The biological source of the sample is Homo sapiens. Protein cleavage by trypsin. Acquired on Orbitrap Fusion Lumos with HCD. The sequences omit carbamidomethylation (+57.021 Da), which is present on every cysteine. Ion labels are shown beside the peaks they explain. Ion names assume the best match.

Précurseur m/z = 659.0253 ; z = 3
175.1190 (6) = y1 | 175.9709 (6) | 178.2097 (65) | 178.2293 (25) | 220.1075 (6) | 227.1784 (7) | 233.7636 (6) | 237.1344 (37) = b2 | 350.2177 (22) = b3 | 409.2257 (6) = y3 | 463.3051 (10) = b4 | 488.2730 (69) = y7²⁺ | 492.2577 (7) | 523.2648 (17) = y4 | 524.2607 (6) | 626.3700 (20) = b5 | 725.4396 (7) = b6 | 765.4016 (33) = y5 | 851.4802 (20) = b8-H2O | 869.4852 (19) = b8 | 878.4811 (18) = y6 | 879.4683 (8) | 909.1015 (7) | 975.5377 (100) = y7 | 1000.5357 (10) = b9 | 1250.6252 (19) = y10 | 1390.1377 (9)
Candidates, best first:
1) VHILYVGSMPLK[+114.0429]NSFR	confident
Modifications: a diglycine remnant of ubiquitin on K12; Theoretical neutral mass: 1974.0509 Da; Error: +1.6 ppm; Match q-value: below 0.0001; From protein: Exosome complex component CSL4 (EXOSC1, Q9Y3B2); Species: Homo sapiens